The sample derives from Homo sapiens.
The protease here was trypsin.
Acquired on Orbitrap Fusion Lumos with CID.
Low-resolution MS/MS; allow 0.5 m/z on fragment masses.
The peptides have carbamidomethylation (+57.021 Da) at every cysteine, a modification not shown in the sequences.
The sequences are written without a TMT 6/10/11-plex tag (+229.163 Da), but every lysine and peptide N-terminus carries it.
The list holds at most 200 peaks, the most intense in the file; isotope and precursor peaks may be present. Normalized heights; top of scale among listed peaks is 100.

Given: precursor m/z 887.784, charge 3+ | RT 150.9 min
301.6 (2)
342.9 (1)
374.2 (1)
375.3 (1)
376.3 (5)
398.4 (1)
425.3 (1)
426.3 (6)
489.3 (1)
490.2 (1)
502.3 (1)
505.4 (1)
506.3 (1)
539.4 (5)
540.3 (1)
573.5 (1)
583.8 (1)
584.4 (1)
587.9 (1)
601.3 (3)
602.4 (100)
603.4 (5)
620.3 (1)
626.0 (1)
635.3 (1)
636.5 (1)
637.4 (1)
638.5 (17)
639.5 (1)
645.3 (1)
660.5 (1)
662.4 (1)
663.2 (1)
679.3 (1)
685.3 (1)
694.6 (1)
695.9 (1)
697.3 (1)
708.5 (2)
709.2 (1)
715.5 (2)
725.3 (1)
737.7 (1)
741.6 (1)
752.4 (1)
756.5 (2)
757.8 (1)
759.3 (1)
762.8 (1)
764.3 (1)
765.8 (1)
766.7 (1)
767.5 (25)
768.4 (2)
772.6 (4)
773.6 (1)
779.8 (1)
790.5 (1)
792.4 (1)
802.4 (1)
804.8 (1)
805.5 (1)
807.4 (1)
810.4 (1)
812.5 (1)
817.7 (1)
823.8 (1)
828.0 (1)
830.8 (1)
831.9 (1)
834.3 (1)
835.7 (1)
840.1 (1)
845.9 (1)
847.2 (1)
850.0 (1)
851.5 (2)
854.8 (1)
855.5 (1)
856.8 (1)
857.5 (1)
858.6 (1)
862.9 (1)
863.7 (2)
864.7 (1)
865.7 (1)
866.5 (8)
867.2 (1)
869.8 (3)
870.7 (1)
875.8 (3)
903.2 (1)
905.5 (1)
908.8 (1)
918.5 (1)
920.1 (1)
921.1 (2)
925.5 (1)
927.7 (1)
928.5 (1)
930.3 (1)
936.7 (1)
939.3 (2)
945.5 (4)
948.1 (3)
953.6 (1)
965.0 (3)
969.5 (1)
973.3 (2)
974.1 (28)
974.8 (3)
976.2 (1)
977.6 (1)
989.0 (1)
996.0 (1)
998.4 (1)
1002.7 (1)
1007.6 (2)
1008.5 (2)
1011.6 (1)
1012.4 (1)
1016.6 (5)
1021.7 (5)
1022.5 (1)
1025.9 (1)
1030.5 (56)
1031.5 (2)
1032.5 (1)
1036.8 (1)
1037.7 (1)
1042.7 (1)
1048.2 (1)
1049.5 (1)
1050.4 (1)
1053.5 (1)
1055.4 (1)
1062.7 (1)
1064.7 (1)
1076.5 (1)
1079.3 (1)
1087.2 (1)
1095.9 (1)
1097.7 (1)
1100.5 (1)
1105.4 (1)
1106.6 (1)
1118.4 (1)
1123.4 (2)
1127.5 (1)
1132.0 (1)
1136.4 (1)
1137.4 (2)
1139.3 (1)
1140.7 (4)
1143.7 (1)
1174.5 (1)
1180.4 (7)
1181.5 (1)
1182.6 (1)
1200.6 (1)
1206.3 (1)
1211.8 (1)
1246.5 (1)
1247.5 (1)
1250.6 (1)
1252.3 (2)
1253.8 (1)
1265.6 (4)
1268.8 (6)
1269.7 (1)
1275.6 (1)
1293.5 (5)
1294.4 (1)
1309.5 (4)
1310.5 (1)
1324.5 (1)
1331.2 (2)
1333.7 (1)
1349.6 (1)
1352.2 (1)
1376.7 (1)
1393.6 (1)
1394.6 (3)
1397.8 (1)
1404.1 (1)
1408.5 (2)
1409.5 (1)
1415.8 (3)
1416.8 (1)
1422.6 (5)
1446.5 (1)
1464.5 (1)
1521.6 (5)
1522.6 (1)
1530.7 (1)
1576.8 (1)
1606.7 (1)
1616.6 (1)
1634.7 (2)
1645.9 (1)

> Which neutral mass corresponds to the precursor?
From (m/z − 1.00728) × 3 we get 2660.330 Da.

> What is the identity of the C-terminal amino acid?
Lysine (K)

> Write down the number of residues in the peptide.
A total of 19 residues.

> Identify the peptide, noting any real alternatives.
PVIVEPM(ox)EQFDDEDGLPEK (high)

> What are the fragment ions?
376.3 y1; 602.4 y3; 715.5 y4; 772.6 y5; 1016.6 y7; 1521.6 y11; 948.1 y14 2+; 426.3 b2; 539.4 b3; 638.5 b4; 767.5 b5; 1140.7 b8; 1268.8 b9; 1415.8 b10; 708.5 b10 2+; 945.5 b14 2+; 974.1 b15 2+; 1030.5 b16 2+; 965.0 b15-H2O 2+; 1021.7 b16-H2O 2+; 540.3 b3 iso1; 603.4 y3 iso1; 639.5 b4 iso1; 768.4 b5 iso1; 773.6 y5 iso1; 1269.7 b9 iso1; 1416.8 b10 iso1; 1522.6 y11 iso1

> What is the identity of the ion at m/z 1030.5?
Identity of m/z 1030.5: b16 2+ - the first 16 residues (PVIVEPMEQFDDEDGL), charge 2+.

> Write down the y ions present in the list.
y1, y3, y4, y5, y7, y11 and y14.

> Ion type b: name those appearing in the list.
b2, b3, b4, b5, b8, b9, b10, b14, b15 and b16.

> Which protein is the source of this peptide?
Paraspeckle component 1 (PSPC1, Q8WXF1), residues 229 to 247.